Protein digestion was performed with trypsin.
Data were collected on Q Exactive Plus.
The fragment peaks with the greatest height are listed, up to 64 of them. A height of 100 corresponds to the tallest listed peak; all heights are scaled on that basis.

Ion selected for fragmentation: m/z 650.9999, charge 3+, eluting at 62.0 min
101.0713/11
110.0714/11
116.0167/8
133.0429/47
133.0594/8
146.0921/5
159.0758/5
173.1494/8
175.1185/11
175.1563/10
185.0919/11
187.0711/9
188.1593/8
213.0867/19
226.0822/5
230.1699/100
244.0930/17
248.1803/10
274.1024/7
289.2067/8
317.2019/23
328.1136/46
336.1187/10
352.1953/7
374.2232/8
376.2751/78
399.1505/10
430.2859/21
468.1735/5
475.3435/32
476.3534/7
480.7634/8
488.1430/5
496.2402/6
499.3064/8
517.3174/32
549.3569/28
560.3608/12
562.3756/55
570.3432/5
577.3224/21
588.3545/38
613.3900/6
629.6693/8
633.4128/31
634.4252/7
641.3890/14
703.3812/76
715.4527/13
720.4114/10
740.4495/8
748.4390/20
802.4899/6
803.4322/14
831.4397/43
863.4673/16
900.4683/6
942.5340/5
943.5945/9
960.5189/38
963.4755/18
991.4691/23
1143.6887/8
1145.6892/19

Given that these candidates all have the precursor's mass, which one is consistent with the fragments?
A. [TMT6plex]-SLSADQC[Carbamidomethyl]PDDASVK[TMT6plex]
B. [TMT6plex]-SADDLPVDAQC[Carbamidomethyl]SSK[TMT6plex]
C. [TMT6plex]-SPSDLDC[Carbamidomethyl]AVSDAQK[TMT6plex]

Answer: A
Count of matched b and y ions: 15 for A, 2 for B and 2 for C.

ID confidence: secure
Ions assigned:
m/z 101.07: Imm-Q
m/z 133.04: Imm-C(cam)
m/z 159.08: int(SA)
m/z 185.09: int(PD-CO)
m/z 187.07: int(AD)
m/z 213.09: int(PD)
m/z 230.17: tag ion
m/z 244.09: int(DQ)
m/z 274.10: int(SAD)
m/z 289.21: a1
m/z 317.20: b1
m/z 328.11: int(PDD)
m/z 376.28: y1
m/z 399.15: int(PDDA)
m/z 430.29: b2
m/z 475.34: y2
m/z 480.76: y7(2+)
m/z 488.14: int(C[Carbamidomethyl]PDD)
m/z 499.31: b3-H2O
m/z 517.32: b3
m/z 560.36: a4
m/z 562.38: y3
m/z 570.34: b4-H2O
m/z 588.35: b4
m/z 633.41: y4
m/z 703.38: b5
m/z 748.44: y5
m/z 831.44: b6
m/z 863.47: y6
m/z 960.52: y7
m/z 963.48: a7
m/z 991.47: b7